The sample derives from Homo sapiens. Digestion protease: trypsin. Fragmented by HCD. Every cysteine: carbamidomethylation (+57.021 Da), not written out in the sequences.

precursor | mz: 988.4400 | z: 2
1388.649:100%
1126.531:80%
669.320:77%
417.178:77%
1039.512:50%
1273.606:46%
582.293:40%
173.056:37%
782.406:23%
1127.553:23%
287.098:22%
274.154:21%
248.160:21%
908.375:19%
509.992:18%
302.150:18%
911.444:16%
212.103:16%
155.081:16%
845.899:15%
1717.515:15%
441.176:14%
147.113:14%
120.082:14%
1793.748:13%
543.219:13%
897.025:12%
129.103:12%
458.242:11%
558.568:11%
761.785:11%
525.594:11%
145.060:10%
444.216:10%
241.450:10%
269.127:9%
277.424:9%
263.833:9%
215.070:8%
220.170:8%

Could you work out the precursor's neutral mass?
1974.865 Da, which is the difference m/z − 1.00728 multiplied by 2.

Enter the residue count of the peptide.
Residue count: 18.

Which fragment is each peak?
[(147.113, "y1"), (248.160, "y2"), (582.293, "y5"), (669.320, "y6"), (782.406, "y7"), (911.444, "y8"), (1039.512, "y10"), (1126.531, "y11"), (1273.606, "y12"), (1388.649, "y13"), (173.056, "b1"), (287.098, "b2"), (441.176, "b4"), (129.103, "y1-H2O"), (145.060, "a1"), (155.081, "int PG"), (212.103, "int NP"), (269.127, "int NPG"), (302.150, "int PGF"), (417.178, "int PGFD"), (120.082, "Imm-F")]

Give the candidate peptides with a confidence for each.
[+43.0058]-ENPGFDFSGAEISGNYTK
Match probability: 0.99

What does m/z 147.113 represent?
The peak at m/z 147.113 belongs to y1, i.e. the last residue (K), charge 1+.

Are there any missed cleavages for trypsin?
Zero.

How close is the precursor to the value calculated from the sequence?
With a calculated m/z of 988.4371, the error comes to +3.0 ppm.

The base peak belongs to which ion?
That peak, m/z 1388.649, is y13: the last 13 residues (DFSGAEISGNYTK), charge 1+.